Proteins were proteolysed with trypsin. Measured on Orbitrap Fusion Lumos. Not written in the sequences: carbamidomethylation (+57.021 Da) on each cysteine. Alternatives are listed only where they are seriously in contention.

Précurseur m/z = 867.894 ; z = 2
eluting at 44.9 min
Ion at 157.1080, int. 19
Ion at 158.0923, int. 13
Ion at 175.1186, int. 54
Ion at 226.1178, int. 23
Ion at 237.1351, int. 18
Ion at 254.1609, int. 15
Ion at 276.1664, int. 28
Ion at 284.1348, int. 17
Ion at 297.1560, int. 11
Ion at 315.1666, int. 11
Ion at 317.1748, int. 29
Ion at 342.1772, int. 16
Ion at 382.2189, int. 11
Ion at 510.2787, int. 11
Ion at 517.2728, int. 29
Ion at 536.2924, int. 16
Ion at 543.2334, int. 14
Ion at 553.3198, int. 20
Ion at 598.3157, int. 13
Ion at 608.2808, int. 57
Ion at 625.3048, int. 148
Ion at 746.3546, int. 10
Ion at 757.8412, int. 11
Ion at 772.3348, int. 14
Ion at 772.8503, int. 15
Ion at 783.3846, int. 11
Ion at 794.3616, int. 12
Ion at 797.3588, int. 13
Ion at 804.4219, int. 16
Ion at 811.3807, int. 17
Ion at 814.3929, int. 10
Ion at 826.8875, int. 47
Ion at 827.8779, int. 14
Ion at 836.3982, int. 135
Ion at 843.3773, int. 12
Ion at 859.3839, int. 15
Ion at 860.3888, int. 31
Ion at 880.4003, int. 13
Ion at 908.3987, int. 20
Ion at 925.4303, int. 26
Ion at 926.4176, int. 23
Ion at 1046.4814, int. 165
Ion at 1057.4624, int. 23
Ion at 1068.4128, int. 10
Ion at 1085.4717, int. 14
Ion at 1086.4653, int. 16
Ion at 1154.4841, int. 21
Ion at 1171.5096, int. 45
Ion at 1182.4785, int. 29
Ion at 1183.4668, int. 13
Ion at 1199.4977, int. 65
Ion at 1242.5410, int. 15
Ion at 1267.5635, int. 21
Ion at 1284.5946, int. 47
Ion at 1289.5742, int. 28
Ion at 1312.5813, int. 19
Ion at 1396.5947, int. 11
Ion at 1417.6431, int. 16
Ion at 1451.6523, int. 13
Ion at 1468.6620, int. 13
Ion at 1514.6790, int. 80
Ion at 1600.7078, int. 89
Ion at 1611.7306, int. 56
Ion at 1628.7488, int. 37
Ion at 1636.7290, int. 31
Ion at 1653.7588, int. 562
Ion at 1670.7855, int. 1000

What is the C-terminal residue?
R = arginine.

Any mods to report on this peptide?
Affirmative: oxidation on M11.

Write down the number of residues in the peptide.
Its length is 13 residues.

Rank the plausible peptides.
RPQQDWNCNLM[Oxidation]TR, confident, 99%

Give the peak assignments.
157.1080,y1-H2O
158.0923,y1-NH3
175.1186,y1
237.1351,b2-NH3
254.1609,b2
276.1664,y2
382.2189,b3
510.2787,b4
536.2924,y4
543.2334,b8++
608.2808,b5-NH3
625.3048,b5
783.3846,a6
794.3616,b6-NH3
811.3807,b6
859.3839,precursor-NH3++
908.3987,b7-NH3
925.4303,b7
1046.4814,y8-CH4SO
1057.4624,a8
1085.4717,b8
1171.5096,a9
1182.4785,b9-NH3
1199.4977,b9
1284.5946,a10
1289.5742,y10-CH4SO
1312.5813,b10
1514.6790,y12-CH4SO

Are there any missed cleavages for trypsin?
Zero.

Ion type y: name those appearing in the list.
y1, y2 and y4.

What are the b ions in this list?
b2, b3, b4, b5, b6, b7, b8, b9 and b10.